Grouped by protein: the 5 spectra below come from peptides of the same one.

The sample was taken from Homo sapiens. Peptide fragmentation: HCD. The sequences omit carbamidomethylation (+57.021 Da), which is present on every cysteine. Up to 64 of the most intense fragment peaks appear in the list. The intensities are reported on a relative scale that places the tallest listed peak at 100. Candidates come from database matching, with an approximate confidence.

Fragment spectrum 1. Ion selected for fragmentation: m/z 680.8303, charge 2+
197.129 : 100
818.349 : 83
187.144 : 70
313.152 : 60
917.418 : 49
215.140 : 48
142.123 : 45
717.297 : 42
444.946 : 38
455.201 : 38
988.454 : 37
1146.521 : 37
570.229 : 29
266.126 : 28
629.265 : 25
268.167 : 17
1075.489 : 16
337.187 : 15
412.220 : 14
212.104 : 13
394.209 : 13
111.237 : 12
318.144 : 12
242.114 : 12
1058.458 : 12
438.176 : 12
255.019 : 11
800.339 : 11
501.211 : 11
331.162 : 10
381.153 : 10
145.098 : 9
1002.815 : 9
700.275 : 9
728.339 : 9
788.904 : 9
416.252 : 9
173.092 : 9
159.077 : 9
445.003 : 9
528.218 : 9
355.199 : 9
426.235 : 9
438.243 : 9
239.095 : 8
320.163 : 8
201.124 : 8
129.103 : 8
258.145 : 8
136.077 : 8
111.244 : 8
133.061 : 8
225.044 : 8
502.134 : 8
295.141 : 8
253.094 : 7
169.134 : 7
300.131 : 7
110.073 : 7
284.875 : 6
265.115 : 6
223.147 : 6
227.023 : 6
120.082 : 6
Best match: ITASAVTFDHQGN
Chance of being right: 99%
Marked peaks: b2-18 197.129, y7 818.349, a2 187.144, y8 917.418, b2 215.140, y6 717.297, y4 455.201, y9 988.454, y11 1146.521, y5 570.229, internal-HQ 266.126, b3-18 268.167, y10 1075.489, y3 318.144, y10-17 1058.458, y4-17 438.176, y7-18 800.339, internal-TFDH 501.211, internal-TASA 331.162, internal-DHQ 381.153, internal-TA-28 145.098, y6-17 700.275, internal-TA 173.092, internal-AS 159.077, b4-18 355.199, b5-18 426.235, internal-VT 201.124, internal-SAV 258.145, y1 133.061, internal-DH 253.094, y3-18 300.131, H immonium 110.073, F immonium 120.082

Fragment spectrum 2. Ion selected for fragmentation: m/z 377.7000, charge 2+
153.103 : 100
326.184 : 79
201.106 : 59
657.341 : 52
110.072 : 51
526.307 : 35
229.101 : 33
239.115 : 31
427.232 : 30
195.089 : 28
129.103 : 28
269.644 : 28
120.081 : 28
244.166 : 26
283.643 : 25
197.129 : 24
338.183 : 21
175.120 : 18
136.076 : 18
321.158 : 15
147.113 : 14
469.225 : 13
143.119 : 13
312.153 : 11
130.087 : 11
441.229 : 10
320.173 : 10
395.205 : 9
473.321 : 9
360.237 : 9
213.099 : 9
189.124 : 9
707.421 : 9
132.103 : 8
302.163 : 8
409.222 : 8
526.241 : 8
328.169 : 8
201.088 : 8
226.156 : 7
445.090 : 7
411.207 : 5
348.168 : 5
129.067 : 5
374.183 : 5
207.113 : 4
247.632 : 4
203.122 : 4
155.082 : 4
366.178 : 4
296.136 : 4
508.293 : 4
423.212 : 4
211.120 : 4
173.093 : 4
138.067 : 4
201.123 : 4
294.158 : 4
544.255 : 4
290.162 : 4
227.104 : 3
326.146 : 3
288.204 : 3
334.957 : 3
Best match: PMVTHGL
Chance of being right: 99%
Marked peaks: y3 326.184, a2 201.106, y6 657.341, H immonium 110.072, b2 229.101, internal-TH 239.115, y4 427.232, internal-HG 195.089, b5(2+) 283.643, internal-VTH 338.183, internal-MVTH 469.225, b6(2+) 312.153, y6-18(2+) 320.173, internal-VTHG 395.205, y2 189.124, y1 132.103, y4-18 409.222, b3 328.169, b4-18 411.207, internal-THG 296.136, y5-18 508.293, internal-TH-28 211.120, internal-VT 201.123

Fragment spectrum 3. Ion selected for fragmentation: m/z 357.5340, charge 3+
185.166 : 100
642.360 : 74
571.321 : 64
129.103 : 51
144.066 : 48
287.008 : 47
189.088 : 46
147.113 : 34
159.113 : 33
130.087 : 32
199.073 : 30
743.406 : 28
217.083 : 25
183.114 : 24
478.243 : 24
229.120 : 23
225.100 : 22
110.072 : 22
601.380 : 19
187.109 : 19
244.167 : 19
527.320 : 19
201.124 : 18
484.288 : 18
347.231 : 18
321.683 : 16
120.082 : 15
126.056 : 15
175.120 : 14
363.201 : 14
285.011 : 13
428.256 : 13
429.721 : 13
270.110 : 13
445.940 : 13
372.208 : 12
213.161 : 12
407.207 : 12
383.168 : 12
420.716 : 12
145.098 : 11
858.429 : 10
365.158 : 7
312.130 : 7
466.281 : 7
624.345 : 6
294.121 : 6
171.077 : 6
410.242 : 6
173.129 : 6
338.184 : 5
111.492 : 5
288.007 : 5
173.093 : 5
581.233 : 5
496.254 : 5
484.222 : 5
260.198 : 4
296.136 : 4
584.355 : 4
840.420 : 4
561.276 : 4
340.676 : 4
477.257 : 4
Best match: VLDTASHSIK
Chance of being right: 99%
Marked peaks: a2 185.166, y6 642.360, y5 571.321, y1-18 129.103, internal-DT-28 189.088, y1 147.113, y1-17 130.087, internal-DT-18 199.073, y7 743.406, internal-DT 217.083, internal-SI-18 183.114, internal-LD 229.120, internal-SH 225.100, H immonium 110.072, internal-SI 201.124, y4 484.288, y3 347.231, y6(2+) 321.683, y7-18(2+) 363.201, y8(2+) 429.721, y7(2+) 372.208, b2 213.161, internal-ASHS 383.168, y8-18(2+) 420.716, internal-TA-28 145.098, y8 858.429, internal-SHS 312.130, y4-18 466.281, y6-18 624.345, internal-SHS-18 294.121, internal-SI-28 173.129, internal-HSI 338.184, internal-TA 173.093, y2 260.198, internal-ASH 296.136, y8-18 840.420, y9-18(2+) 477.257

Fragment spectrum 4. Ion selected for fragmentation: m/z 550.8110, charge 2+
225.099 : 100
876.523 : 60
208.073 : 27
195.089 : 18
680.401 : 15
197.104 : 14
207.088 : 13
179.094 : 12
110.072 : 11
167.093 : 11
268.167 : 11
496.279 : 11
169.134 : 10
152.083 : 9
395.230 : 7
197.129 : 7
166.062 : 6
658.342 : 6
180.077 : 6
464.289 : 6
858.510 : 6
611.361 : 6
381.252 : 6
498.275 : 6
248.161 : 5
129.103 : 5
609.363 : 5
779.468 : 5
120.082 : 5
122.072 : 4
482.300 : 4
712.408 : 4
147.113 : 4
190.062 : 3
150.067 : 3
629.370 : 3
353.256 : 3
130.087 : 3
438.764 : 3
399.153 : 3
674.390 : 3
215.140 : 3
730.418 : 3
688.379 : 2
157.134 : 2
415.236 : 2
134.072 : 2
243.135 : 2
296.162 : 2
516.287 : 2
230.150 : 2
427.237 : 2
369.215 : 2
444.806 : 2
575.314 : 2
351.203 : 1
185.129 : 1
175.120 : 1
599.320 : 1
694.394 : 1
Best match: SHPVALTFTK
Chance of being right: 99%
Marked peaks: b2 225.099, y8 876.523, y6 680.401, a2 197.104, b2-18 207.088, H immonium 110.072, internal-PVA 268.167, y4 496.279, internal-PV-28 169.134, y3 395.230, internal-PV 197.129, y8-18 858.510, internal-PVAL 381.252, y2 248.161, y1-18 129.103, y5 609.363, y7 779.468, F immonium 120.082, internal-PVALT 482.300, y1 147.113, internal-PVALTF 629.370, y1-17 130.087, y8(2+) 438.764, internal-LT 215.140, b7-18 688.379, internal-AL-28 157.134, y2-18 230.150, b8(2+) 427.237, internal-AL 185.129

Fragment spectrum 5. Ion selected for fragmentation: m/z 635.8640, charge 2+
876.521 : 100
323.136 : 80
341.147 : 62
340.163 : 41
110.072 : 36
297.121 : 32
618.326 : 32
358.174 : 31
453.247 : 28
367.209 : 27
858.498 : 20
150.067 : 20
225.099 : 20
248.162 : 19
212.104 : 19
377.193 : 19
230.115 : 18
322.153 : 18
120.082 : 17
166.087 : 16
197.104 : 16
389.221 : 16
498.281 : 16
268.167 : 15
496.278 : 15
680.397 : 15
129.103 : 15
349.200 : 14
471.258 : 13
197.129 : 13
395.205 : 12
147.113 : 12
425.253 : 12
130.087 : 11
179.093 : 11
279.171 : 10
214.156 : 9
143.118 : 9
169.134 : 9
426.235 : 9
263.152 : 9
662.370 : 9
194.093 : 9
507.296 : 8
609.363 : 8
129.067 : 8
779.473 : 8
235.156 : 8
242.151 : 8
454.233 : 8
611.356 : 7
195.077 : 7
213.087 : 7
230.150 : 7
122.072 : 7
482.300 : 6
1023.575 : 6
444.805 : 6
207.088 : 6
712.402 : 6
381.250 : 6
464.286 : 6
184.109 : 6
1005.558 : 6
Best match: GLSHPVALTFTK
Chance of being right: 99%
Marked peaks: y8 876.521, H immonium 110.072, a4 367.209, b9-18 858.498, y2 248.162, b4-18 377.193, internal-SHP 322.153, F immonium 120.082, internal-PVA 268.167, y4 496.278, y6 680.397, y1-18 129.103, b4 395.205, y1 147.113, y1-17 130.087, a2 143.118, b7 662.370, y9(2+) 507.296, y5 609.363, y7 779.473, a3 230.150, internal-PVALT 482.300, b10 1023.575, internal-PVAL 381.250, b10-18 1005.558

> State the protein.
E3 ubiquitin-protein ligase NHLRC1 (NHLRC1, Q6VVB1).

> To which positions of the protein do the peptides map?
ITASAVTFDHQGN (320-332), PMVTHGL (357-363), GLSHPVALTFTK (362-373), SHPVALTFTK (364-373), VLDTASHSIK (379-388).

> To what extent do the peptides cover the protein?
Sequence coverage: 40/395 residues, 10%.